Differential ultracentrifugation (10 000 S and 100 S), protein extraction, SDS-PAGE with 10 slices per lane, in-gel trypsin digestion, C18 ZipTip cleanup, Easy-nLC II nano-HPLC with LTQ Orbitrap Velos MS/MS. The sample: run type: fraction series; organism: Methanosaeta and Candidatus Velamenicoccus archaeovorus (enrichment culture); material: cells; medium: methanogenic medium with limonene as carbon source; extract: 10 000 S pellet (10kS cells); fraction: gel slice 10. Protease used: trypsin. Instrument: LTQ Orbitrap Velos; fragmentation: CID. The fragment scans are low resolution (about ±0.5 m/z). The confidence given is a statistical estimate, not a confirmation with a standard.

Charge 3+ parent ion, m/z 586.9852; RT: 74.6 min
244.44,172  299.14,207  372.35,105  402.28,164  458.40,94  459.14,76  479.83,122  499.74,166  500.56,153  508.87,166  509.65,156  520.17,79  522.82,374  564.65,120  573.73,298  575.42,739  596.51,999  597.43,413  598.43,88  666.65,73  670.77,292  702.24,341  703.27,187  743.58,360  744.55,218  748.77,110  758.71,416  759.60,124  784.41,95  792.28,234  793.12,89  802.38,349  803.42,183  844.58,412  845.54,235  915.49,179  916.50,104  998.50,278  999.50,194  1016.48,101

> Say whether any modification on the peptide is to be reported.
No, there is none to report.

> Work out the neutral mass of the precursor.
A neutral mass of 1757.934 Da follows from (m/z − 1.00728) × 3.

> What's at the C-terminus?
K, lysine.

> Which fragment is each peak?
244.44	y_2
596.51	y_6
743.58	y_7
372.35	y_7(2+)
844.58	y_8
402.28	b_5
802.38	b_8
915.49	b_9
458.40	b_9(2+)
1016.48	b_10
508.87	b_10(2+)
666.65	b_13(2+)
702.24	b_14(2+)
758.71	b_15(2+)
520.17	y_10-H2O(2+)
784.41	b_8-H2O
998.50	b_10-H2O
597.43	y_6 M+1
744.55	y_7 M+1
803.42	b_8 M+1
845.54	y_8 M+1
916.50	b_9 M+1
999.50	b_10-H2O M+1

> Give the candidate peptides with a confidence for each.
TGSGVWDVLTFPAAIPK (0.99)